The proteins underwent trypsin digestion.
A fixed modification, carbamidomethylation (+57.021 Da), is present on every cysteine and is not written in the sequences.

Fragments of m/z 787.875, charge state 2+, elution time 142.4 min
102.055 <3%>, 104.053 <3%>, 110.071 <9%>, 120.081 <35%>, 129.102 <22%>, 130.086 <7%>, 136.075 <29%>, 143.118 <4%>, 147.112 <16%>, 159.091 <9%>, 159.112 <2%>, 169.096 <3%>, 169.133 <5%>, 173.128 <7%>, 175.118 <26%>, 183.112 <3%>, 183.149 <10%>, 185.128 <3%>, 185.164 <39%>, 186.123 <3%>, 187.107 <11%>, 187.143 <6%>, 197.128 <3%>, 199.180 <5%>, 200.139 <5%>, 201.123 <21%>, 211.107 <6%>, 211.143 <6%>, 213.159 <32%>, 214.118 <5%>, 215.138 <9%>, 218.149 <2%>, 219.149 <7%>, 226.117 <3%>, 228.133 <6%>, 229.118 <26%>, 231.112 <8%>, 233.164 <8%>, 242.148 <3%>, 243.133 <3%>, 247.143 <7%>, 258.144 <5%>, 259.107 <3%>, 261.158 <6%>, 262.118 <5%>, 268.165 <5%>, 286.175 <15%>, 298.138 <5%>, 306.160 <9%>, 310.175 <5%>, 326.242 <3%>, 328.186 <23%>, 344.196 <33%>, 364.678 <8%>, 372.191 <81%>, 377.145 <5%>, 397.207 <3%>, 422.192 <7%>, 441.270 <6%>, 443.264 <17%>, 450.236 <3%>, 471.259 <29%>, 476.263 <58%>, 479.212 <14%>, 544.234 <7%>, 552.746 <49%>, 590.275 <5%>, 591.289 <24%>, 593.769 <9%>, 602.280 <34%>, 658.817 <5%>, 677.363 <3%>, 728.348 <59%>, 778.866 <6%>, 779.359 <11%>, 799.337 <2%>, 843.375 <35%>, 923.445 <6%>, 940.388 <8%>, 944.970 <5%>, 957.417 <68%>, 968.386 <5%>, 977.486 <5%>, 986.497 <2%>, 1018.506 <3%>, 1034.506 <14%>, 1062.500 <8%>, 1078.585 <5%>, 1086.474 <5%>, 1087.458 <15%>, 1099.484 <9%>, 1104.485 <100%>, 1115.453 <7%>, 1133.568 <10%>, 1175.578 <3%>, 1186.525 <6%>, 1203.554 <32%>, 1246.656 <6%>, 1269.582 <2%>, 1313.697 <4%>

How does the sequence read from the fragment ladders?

The precursor at m/z 787.875, charge 2+, has a neutral mass of 1573.735 Da.

y series | from C-terminus | start H2O + H+ (19.018):
y1 175.118: +156.100 = R
y2 306.160: +131.042 = M
y4 476.263: +170.103 = possibly A + V, or G + L/I (order not shown)
y5 591.289: +115.026 = D
y6 728.348: +137.059 = H
y7 843.375: +115.027 = D
y8 957.417: +114.042 = N
y9 1104.485: +147.068 = F
y10 1203.554: +99.069 = V
The gap from the last y ion to the whole peptide (MH+) is 371.19, which corresponds to an open gap

b ions, from the N-terminus, starting at a proton (1.007):
b2 259.107: +258.100 = tentatively E + E
b3 372.191: +113.084 = L/I
b4 471.259: +99.068 = V
b 1099.484: +628.225 = an open gap
b 1269.582: +170.098 = possibly A + V, or G + L/I (order not shown)
Difference between MH+ less water and the last b ion: 287.15 = possibly M + R (order not shown)

So far the sequence reads <258.100>LVFNDHD<170.098>MR, with masses in place of the unread parts. L is written for L/I.

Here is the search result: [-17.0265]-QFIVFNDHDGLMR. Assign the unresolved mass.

[-17.0265]-QF weighs 258.100, for the gap of 258.100.
GL weighs 170.106, for the gap of 170.098.
The peptide's calculated mass is 1573.735 Da.

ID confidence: 99%
Labelled peaks:
mz,ion
175.118,y1 +R
306.160,y2 +M
476.263,y4 +GL
591.289,y5 +D
728.348,y6 +H
364.678,y6++
843.375,y7 +D
422.192,y7++
957.417,y8 +N
479.212,y8++
1104.485,y9 +F
552.746,y9++
1203.554,y10 +V
602.280,y10++
658.817,y11++ +I
259.107,b2 +[-17.0265]-QF
372.191,b3 +I
471.259,b4 +V
1099.484,b9
1269.582,b11 +GL
940.388,y8-NH3
1086.474,y9-H2O
1087.458,y9-NH3
544.234,y9-NH3++
1186.525,y10-NH3
593.769,y10-NH3++
231.112,a2
344.196,a3
443.264,a4
778.866,prec-H2O++
779.359,prec-NH3++
185.164,internal-IV-CO
213.159,internal-IV
219.149,internal-VF-CO
233.164,internal-FI-CO
247.143,internal-VF
261.158,internal-FI
262.118,internal-FN
377.145,internal-FND
104.053,imm. M
110.071,imm. H
120.081,imm. F